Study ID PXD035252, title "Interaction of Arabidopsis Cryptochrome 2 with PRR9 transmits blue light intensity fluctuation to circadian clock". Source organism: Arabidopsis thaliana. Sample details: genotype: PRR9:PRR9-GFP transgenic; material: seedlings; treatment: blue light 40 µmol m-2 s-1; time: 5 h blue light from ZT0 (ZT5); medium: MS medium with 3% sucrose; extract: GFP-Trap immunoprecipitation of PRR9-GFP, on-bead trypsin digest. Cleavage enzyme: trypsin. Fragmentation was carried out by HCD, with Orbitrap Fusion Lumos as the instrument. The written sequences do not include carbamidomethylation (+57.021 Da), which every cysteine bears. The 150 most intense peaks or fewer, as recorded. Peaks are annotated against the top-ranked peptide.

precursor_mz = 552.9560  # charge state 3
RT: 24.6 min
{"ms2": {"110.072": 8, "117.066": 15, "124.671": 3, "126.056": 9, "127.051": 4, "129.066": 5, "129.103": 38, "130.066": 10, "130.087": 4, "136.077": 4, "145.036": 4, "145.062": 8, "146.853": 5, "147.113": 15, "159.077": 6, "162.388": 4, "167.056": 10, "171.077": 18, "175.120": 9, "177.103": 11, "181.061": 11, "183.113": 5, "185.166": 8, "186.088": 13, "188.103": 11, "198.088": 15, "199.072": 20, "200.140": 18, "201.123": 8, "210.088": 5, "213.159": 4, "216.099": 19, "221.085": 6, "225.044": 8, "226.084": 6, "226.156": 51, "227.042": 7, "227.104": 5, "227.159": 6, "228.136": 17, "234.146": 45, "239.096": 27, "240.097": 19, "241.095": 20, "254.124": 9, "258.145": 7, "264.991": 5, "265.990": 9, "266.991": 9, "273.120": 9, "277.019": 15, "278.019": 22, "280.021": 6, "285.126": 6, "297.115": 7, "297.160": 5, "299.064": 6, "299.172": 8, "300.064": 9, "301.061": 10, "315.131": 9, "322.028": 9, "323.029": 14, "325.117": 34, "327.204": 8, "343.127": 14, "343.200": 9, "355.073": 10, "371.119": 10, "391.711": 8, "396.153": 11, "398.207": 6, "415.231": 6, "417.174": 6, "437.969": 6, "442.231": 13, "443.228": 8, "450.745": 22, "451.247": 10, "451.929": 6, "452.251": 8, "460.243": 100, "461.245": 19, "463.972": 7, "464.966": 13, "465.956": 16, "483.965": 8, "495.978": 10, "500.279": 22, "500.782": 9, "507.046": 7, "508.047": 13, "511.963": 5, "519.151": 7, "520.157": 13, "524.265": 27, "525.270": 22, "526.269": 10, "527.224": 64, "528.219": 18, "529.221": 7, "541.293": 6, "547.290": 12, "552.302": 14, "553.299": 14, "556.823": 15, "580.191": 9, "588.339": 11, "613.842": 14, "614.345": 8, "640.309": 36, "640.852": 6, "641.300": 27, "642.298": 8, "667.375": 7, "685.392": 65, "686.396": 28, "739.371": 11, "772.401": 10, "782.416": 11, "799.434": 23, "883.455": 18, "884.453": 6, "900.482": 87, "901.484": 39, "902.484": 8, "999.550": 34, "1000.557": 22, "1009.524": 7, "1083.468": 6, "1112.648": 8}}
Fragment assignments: 147.113 -> y1 +K, 234.146 -> y2 +S, 460.243 -> y4 +PE, 588.339 -> y5 +K, 685.392 -> y6 +P, 343.200 -> y6²⁺, 799.434 -> y7 +N, 900.482 -> y8 +T, 450.745 -> y8²⁺, 999.550 -> y9 +V, 500.279 -> y9²⁺, 556.823 -> y10²⁺ +L, 613.842 -> y11²⁺ +N, 216.099 -> b2 +QS, 273.120 -> b3 +G, 129.103 -> y1-H2O, 130.087 -> y1-NH3, 442.231 -> y4-H2O, 667.375 -> y6-H2O, 391.711 -> y7-NH3²⁺, 883.455 -> y8-NH3, 640.852 -> y12-NH3²⁺, 198.088 -> b2-H2O, 199.072 -> b2-NH3, 343.127 -> b4-NH3, 527.224 -> b6-H2O, 640.309 -> b7-H2O, 739.371 -> b8-H2O, 188.103 -> a2, 117.066 -> SG-CO internal, 127.051 -> SG-H2O internal, 145.062 -> SG internal, 159.077 -> SA internal, 183.113 -> VT-H2O internal, 185.166 -> LV-CO internal, 186.088 -> AN internal, 200.140 -> NL-CO internal, 201.123 -> VT internal, 213.159 -> LV internal, 226.156 -> PK internal, 227.104 -> PE internal, 228.136 -> NL internal, 299.172 -> ANL internal, 327.204 -> NLV internal, 452.251 -> PKPE internal, 227.159 -> PK internal M+1, 451.247 -> y8²⁺ M+1, 461.245 -> y4 M+1, 500.782 -> y9²⁺ M+1, 614.345 -> y11²⁺ M+1, 686.396 -> y6 M+1, 884.453 -> y8-NH3 M+1, 901.484 -> y8 M+1, 902.484 -> y8 M+2, 1000.557 -> y9 M+1
Hits:
#1 QSGSANLVTNPKPESK (firm)
Precursor error: -1.0 ppm
Share of listed intensity explained: 58%
Bonds covered: 12 of 15
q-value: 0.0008
Precursor neutral mass: 1655.846 Da